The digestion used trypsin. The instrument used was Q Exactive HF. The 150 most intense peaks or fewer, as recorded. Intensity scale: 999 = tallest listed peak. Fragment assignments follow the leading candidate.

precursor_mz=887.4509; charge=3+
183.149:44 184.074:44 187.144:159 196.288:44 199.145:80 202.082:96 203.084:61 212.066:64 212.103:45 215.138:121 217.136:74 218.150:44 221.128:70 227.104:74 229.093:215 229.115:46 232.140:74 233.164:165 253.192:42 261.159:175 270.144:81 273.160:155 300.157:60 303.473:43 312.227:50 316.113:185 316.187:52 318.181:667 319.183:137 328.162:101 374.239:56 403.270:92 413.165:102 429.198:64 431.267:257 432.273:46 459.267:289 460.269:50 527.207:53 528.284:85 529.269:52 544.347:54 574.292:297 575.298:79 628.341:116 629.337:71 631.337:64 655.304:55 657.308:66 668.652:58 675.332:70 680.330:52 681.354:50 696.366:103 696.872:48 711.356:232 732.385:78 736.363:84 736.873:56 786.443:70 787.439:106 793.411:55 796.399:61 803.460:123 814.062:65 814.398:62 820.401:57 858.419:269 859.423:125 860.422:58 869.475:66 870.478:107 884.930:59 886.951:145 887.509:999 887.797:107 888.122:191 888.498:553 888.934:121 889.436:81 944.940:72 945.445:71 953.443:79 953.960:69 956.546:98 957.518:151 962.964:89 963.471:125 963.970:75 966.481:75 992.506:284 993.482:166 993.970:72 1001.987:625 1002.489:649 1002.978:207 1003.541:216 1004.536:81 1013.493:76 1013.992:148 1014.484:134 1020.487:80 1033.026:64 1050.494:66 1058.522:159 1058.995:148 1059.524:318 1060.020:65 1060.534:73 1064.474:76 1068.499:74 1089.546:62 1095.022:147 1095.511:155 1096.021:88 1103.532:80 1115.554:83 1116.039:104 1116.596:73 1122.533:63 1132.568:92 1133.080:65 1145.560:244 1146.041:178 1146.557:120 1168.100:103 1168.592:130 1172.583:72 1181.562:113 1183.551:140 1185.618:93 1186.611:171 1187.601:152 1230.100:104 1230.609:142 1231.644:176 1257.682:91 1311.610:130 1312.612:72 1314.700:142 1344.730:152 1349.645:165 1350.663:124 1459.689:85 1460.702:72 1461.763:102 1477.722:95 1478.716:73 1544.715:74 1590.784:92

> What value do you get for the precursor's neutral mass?
2659.331 Da, where the mass equals 3 times (m/z − 1.00728).

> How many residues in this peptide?
It contains 23 residues.

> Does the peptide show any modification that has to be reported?
Yes, it bears deamidation on N19.

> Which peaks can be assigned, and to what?
232.14 is y2 +GR | 459.27 is y4 +NI | 574.29 is y5 +N(+0.98) | 711.36 is y6 +H | 858.42 is y7 +F | 1058.52 is y9 +TV | 1186.61 is y10 +Q | 1349.65 is y11 +Y | 675.33 is y11²⁺ | 1477.72 is y12 +Q | 1590.78 is y13 +L | 953.44 is y16²⁺ +EGE | 1001.99 is y17²⁺ +P | 1059.00 is y18²⁺ +N | 1115.55 is y19²⁺ +I | 318.18 is b3 +GLF | 431.27 is b4 +I | 544.35 is b5 +I | 1459.69 is y12-H2O | 944.94 is y16-NH3²⁺ | 993.48 is y17-NH3²⁺ | 1050.49 is y18-NH3²⁺ | 403.27 is a4 | 300.16 is internal GEL | 316.11 is internal EGE | 413.17 is internal PEGE | 429.20 is internal EGEL | 319.18 is b3+i | 432.27 is b4+i | 460.27 is y4+i | 575.30 is y5+i | 859.42 is y7+i | 860.42 is y7+2i | 945.45 is y16-NH3²⁺+i | 1002.49 is y17²⁺+i | 1460.70 is y12-H2O+i | 1478.72 is y12+i

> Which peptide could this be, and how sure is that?
GLFIINPEGELQYQTVFHN(+0.98)NIGR
Probability correct: 0.95
Runners-up: -

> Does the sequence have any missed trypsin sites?
Count: 0.

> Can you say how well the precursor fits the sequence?
The calculated value is m/z 887.4538, and the resulting error is -3.2 ppm.

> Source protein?
2-cys peroxiredoxin (BATR1942_04875, A0ABM5LVR2), residues 129 to 151.

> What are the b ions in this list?
b3, b4 and b5.